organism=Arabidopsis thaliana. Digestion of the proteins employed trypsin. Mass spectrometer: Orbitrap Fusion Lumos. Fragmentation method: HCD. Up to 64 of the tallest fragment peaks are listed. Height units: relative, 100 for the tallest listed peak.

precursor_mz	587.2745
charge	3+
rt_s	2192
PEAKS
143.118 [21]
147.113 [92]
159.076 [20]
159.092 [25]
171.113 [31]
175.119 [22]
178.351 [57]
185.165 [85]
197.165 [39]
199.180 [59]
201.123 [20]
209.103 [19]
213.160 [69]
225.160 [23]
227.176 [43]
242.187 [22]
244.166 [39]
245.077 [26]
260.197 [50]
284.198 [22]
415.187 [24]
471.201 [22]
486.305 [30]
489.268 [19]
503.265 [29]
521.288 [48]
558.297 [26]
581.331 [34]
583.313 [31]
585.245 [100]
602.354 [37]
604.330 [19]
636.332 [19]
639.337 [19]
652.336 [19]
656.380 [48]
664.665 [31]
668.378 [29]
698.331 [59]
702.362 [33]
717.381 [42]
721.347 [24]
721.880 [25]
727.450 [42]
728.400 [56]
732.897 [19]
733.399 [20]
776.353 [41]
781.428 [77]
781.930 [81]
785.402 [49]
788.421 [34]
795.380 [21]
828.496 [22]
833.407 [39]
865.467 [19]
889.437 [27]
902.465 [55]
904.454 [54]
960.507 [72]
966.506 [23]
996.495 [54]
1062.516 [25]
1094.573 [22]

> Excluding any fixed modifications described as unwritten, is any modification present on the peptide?
Yes, the peptide bears carbamidomethylation on C7.

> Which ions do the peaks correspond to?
[(147.11, "y1"), (260.20, "y2"), (489.27, "y4"), (602.35, "y5"), (717.38, "y6"), (788.42, "y7"), (902.47, "y8"), (776.35, "y13++"), (209.10, "b2"), (471.20, "b4"), (585.25, "b5"), (698.33, "b6")]

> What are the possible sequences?
  HAFDNLC[+57.0215]NADLNDLK, probability 0.99
Looks chimeric with: KLLGEDEPEKLQTHFSAYIK (4+, m/z 587.31): b2 242.19, y5 581.33, y6 728.40, y8 966.51, y9 1094.57